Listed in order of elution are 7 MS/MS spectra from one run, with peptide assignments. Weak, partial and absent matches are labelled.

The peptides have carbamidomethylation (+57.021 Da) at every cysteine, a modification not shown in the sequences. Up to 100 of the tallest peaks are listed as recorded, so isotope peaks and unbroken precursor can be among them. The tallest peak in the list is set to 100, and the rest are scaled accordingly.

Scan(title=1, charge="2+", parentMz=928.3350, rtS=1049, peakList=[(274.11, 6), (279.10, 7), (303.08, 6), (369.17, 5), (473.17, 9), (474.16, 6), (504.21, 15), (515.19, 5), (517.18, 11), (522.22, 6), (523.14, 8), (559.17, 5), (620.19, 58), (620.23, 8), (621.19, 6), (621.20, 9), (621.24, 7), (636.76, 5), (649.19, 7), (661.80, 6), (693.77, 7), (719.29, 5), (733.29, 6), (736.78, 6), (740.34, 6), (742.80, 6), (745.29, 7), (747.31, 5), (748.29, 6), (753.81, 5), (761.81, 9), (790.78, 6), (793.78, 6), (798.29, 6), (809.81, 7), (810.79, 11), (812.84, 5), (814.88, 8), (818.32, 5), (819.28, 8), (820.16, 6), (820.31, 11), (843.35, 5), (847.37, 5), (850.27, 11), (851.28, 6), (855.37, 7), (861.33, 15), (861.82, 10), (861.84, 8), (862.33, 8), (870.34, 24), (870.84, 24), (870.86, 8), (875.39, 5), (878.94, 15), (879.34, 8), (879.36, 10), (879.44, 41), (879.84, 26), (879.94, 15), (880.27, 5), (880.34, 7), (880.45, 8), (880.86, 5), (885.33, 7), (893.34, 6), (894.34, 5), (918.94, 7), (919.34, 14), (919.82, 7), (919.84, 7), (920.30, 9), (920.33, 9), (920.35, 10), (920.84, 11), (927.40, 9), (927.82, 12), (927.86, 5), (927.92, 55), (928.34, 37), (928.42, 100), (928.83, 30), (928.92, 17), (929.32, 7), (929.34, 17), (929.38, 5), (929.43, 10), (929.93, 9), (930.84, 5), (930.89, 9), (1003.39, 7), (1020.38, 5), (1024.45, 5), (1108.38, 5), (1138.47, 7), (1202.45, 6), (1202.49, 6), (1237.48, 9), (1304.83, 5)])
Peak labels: y(4) 523.14 | y(5) +P 620.19 | y(6) +K 748.29 | y(14)++ 790.78 | y(15)++ +G 819.28 | b(6) 620.23 | b(8) +DD 850.27 | b(11) +SGN 1108.38 | y(5)-H3PO4 522.22 | y(11)-H3PO4 1138.47 | y(15)-NH3++ 810.79 | b(5)-H2O 473.17 | b(5)-NH3 474.16 | b(9)-NH3 920.30 | b(15)-H3PO4++ 745.29 | parent-H3PO4++ 879.36 | parent-H2O++ 919.34 | parent-NH3++ 919.82 | parent++ 928.34 | b(8) M+1 851.28 | parent-H2O++ M+1 919.84 | parent-NH3++ M+1 920.33 | parent-H2O++ M+2 920.35 | parent++ M+1 928.83 | parent++ M+2 929.34
Call: SMGSQEDDSGNKPSS(+79.97)YS, 60%; alternatively SMGSQEDDSGNKPS(+79.97)SYS, 20%; alternatively SMGSQEDDSGNKPSSYS(+79.97), 10%
The doubt is over which residue is modified.
Taxon: Homo sapiens

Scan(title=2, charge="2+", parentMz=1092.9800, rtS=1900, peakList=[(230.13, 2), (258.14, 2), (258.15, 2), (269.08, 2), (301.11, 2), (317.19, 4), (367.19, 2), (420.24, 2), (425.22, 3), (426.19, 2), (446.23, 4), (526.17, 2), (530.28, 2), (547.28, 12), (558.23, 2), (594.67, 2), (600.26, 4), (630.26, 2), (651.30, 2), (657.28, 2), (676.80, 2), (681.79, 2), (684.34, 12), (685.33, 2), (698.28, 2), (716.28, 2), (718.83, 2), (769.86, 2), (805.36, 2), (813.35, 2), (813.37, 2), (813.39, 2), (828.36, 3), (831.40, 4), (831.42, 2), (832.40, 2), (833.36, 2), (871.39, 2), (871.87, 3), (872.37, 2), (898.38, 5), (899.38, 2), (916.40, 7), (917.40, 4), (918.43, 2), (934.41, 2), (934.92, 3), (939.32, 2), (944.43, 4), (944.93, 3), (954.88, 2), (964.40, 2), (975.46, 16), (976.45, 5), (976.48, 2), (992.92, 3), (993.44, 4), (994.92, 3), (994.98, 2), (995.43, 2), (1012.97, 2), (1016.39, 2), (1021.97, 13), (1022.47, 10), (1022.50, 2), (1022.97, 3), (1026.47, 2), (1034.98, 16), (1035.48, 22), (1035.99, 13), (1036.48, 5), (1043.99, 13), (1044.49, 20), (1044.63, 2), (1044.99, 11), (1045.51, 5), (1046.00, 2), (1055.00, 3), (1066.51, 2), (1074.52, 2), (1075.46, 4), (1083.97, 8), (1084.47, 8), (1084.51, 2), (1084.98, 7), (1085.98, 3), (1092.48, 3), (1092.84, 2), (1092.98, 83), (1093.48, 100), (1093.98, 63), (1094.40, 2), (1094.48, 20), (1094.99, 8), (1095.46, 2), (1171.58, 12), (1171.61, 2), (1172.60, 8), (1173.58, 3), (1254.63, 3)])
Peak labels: y(3) +AAR 317.19 | y(4) +E 446.23 | y(5) +T 547.28 | y(6) +H 684.34 | y(7) +F 831.40 | y(8) +S 918.43 | y(9) +G 975.46 | y(10) +V 1074.52 | y(11) +P 1171.58 | y(12)++ +T(+79.97) 676.80 | y(17)++ 871.39 | y(19)++ +GE 964.40 | y(20)++ +G 992.92 | b(3) +SLG 258.14 | b(10) 833.36 | y(7)-H2O 813.39 | y(12)-H3PO4 1254.63 | b(5)-H2O 426.19 | b(7)-H2O 600.26 | b(8)-H2O 657.28 | b(11)-H3PO4 916.40 | a(10) 805.36 | parent-H3PO4++ 1043.99 | parent-H2O++ 1083.97 | parent++ 1092.98 | y(7) M+1 832.40 | b(11)-H3PO4 M+1 917.40 | y(9) M+1 976.45 | parent-H2O++ M+1 1084.47 | parent-H2O++ M+2 1084.98 | parent++ M+1 1093.48 | parent++ M+2 1093.98 | parent++ M+3 1094.48
Call: SLGGESSGGTT(+79.97)PVGSFHTEAAR, 98%
Modifications: phosphorylation on T11 | Chemical formula: C87H138N27O37P | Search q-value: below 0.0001 | Taxon: Homo sapiens

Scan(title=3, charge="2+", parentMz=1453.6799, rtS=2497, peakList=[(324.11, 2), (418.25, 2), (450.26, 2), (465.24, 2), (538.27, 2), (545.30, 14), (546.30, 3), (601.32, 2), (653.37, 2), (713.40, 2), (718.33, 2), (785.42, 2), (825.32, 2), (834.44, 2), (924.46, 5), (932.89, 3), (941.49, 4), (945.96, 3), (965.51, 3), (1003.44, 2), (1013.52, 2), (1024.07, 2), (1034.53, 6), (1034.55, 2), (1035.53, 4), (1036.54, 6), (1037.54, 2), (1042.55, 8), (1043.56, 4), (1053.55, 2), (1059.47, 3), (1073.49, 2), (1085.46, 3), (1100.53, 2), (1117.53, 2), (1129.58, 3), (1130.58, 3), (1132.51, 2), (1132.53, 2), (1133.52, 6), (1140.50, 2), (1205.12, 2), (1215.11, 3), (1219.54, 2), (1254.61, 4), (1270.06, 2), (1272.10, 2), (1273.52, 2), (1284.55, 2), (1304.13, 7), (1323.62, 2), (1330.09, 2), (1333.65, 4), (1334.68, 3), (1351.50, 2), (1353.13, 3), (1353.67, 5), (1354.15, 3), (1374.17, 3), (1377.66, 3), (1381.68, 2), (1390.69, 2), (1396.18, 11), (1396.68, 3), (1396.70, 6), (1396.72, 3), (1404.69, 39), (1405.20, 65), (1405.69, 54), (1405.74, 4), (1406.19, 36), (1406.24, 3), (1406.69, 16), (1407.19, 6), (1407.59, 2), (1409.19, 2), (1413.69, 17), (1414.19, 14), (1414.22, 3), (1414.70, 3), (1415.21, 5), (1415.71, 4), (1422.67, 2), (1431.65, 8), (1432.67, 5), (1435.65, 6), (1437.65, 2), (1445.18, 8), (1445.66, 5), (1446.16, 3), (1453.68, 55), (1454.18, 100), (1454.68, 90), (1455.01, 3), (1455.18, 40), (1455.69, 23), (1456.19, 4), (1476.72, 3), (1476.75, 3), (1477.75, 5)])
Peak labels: y(4) 545.30 | y(8) 941.49 | y(9) +T 1042.55 | y(10) +S 1129.58 | y(24)++ 1304.13 | b(9) 965.51 | b(10) +S(+79.97) 1132.53 | b(13) +PSD 1431.65 | y(8)-NH3 924.46 | b(10)-H3PO4 1034.55 | b(13)-H3PO4 1333.65 | parent-H3PO4++ 1404.69 | parent-NH3++ 1445.18 | parent++ 1453.68 | y(9) M+1 1043.56 | y(10) M+1 1130.58 | parent-H3PO4++ M+1 1405.20 | parent-H3PO4++ M+2 1405.69 | parent-H3PO4++ M+3 1406.19 | parent++ M+1 1454.18 | parent++ M+2 1454.68 | parent++ M+3 1455.18
Call: MAPTPIPTRS(+79.97)PSDSSTASTPVAEQIER, 70%; alternatively MAPT(+79.97)PIPTRSPSDSSTASTPVAEQIER, 10%
The doubt is over which residue is modified.
Taxon: Homo sapiens

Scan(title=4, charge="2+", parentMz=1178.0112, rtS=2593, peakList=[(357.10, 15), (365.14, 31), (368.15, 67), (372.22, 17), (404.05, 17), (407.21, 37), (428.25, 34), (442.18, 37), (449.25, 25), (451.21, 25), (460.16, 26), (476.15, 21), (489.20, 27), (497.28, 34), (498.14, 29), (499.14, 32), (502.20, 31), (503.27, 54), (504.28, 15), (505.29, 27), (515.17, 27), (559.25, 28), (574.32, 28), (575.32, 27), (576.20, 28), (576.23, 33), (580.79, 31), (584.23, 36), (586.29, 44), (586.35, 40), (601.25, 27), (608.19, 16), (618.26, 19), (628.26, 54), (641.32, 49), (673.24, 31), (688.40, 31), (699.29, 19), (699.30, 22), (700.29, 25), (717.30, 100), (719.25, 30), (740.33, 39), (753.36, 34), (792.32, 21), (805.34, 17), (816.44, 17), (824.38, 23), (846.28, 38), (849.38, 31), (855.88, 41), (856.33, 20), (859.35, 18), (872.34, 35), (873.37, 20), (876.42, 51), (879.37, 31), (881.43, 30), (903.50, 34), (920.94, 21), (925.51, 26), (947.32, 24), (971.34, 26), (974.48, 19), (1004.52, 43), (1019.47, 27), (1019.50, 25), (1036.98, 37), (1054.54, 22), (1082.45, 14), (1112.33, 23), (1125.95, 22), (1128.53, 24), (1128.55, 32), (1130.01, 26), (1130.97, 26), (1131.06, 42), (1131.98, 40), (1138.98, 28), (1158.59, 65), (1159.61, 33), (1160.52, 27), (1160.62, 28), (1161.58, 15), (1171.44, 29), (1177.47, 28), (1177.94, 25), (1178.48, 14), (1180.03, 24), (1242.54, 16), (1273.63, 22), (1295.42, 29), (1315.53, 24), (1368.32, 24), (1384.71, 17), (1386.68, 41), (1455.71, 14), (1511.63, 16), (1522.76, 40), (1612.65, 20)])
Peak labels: y(6) 574.32 | y(8) +EL 816.44 | y(10) +TS 1004.52 | y(12) +PG 1158.59 | y(21)++ 1019.47 | b(8) 717.30 | b(10) +SS(+79.97) 971.34 | y(4)-H2O 428.25 | b(4)-H2O 357.10 | b(7)-H2O 628.26 | b(8)-H2O 699.29 | y(12) M+1 1159.61
Call: SDDGLSAASS(+79.97)PEPGTSELAGEGLK, 35%; alternatively S(+79.97)DDGLSAASSPEPGTSELAGEGLK, 20%; alternatively SDDGLSAAS(+79.97)SPEPGTSELAGEGLK, 20%; alternatively SDDGLS(+79.97)AASSPEPGTSELAGEGLK, 10%
The doubt is over which residue is modified.
Taxon: Homo sapiens

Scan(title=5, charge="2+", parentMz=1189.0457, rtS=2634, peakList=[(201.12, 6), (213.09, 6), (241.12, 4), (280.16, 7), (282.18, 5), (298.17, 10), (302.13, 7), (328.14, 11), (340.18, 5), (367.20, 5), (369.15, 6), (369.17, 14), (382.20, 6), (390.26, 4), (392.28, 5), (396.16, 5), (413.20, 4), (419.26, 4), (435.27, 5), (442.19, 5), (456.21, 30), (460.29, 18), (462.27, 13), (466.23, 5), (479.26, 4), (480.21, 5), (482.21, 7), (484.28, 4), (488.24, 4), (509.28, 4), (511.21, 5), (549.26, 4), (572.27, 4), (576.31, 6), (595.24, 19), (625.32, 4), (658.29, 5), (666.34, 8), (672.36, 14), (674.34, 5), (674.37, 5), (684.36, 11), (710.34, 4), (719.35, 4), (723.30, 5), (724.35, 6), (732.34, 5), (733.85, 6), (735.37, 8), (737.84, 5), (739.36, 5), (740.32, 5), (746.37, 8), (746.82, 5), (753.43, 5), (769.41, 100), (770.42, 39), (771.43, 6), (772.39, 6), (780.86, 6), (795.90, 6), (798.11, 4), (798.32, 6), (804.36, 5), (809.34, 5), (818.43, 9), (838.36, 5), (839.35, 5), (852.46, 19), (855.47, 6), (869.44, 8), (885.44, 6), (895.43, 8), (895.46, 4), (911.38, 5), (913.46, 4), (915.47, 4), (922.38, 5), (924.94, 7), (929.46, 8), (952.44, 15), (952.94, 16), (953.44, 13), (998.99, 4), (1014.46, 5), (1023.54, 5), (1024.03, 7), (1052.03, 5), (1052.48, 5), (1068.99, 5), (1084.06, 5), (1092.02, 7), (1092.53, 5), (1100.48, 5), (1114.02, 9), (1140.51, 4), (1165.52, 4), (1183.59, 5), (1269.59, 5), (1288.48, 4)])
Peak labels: y(4) 460.29 | y(6) +PD 672.36 | y(7) +P 769.41 | y(10) +NTT(+79.97) 1165.52 | y(17)++ 952.44 | b(7) 684.36 | y(8)-H3PO4 852.46 | y(13)-NH3++ 746.82 | y(15)-H2O++ 838.36 | b(4)-H2O 369.17 | b(5)-H2O 456.21 | b(7)-H2O 666.34 | internal SPI-H2O 280.16 | internal SPI 298.17 | internal PTEN 442.19 | internal PISPTE 625.32 | y(7) M+1 770.42 | y(7) M+2 771.43 | y(17)++ M+1 952.94 | y(17)++ M+2 953.44
Call: DVATSPISPTENNTT(+79.97)PPDALTR, 85%
Modifications: phosphorylation on T15 | Chemical formula: C96H158N27O41P | Taxon: Homo sapiens

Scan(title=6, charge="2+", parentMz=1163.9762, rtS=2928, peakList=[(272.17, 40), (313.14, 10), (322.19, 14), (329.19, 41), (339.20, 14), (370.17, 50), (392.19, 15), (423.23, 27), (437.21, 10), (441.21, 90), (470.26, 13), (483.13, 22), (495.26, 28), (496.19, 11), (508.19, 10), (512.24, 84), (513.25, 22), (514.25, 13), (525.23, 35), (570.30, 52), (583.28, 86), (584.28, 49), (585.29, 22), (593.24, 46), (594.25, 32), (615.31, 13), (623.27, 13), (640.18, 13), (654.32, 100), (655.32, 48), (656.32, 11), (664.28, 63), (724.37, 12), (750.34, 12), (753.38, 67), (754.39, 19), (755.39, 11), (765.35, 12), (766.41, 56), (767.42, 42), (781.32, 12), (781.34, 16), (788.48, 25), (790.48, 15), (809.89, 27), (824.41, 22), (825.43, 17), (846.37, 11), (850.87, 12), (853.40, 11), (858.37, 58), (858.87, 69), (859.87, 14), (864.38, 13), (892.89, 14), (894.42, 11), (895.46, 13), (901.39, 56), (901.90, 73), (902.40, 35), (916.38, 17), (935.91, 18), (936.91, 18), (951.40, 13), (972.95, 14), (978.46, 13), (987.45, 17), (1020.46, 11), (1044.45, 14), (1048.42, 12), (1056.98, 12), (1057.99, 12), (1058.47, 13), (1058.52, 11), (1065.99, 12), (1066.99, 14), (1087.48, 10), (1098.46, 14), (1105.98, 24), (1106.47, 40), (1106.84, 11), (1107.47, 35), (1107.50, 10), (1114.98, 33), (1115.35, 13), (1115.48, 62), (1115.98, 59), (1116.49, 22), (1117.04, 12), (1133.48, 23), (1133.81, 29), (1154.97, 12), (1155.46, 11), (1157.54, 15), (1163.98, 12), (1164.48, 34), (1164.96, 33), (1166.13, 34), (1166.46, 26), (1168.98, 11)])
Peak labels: y(2) +FR 322.19 | y(3) +T 423.23 | y(4) +F 570.30 | y(6) +PV 766.41 | y(8) +SS(+79.97) 1020.46 | y(9) +S 1107.50 | y(16)++ 901.39 | y(7)-NH3 916.38 | y(16)-NH3++ 892.89 | y(17)-H3PO4++ 935.91 | b(6)-H3PO4 525.23 | b(8)-H3PO4 750.34 | b(9)-H3PO4 864.38 | parent-H3PO4++ 1114.98 | parent-H2O++ 1154.97 | y(6) M+1 767.42 | y(16)++ M+1 901.90 | y(16)++ M+2 902.40 | parent-H3PO4++ M+1 1115.48 | parent-H3PO4++ M+2 1115.98 | parent-H3PO4++ M+3 1116.49
Call: GTEAS(+79.97)PPQNNSGSSS(+79.97)PVFTFR, 80%; alternatively GTEAS(+79.97)PPQNNSGSS(+79.97)SPVFTFR, 5%
The doubt is over which residue is modified.
Taxon: Homo sapiens

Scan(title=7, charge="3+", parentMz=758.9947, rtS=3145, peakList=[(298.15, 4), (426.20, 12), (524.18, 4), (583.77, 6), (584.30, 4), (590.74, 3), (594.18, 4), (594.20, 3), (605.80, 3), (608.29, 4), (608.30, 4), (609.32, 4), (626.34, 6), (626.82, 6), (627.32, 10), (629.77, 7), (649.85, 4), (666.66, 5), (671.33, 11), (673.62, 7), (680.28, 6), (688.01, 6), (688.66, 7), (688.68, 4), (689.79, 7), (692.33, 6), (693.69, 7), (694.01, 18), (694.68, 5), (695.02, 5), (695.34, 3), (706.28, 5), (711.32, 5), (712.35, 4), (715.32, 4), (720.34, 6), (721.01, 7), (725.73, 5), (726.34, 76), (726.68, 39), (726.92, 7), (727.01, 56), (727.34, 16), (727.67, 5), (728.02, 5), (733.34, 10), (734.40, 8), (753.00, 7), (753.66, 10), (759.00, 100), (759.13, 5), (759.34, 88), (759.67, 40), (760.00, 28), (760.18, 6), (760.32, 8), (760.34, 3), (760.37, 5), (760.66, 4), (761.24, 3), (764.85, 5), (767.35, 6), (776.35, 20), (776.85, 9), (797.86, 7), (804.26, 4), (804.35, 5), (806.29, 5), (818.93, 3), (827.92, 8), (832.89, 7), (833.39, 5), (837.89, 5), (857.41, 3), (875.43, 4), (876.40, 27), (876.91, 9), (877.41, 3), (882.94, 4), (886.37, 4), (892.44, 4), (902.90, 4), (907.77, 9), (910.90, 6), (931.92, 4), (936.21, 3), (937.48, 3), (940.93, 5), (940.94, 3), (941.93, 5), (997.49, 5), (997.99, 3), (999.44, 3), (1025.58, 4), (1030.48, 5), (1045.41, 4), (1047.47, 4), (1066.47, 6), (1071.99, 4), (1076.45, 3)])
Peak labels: y(6) 584.30 | y(7) +S 671.33 | y(14)++ 776.35 | y(15)++ +I 832.89 | y(16)++ +S 876.40 | y(17)++ +E 940.94 | y(18)++ +L 997.49 | b(4) 524.18 | y(14)-H2O++ 767.35 | y(17)-H2O++ 931.92 | b(4)-H3PO4 426.20 | b(5)-NH3 594.18 | b(6)-H2O 706.28 | b(15)-NH3++ 886.37 | parent-H3PO4+++ 726.34 | parent-H2O+++ 753.00 | parent+++ 759.00 | parent-H3PO4+++ M+1 726.68 | parent-H3PO4+++ M+2 727.01 | parent-H3PO4+++ M+3 727.34 | parent+++ M+1 759.34 | parent+++ M+2 759.67 | parent+++ M+3 760.00 | y(14)++ M+1 776.85 | y(15)++ M+1 833.39 | y(18)++ M+1 997.99
Call: NS(+79.97)LESISS(+79.97)IDRELSPEGPGK, 45%; alternatively NS(+79.97)LESIS(+79.97)SIDRELSPEGPGK, 40%; alternatively NS(+79.97)LESISSIDRELS(+79.97)PEGPGK, 5%
The doubt is over which residue is modified.
Taxon: Homo sapiens

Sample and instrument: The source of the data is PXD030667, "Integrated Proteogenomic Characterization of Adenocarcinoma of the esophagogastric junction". Organism: Homo sapiens. The digestion used trypsin. MS/MS acquired on autoflex.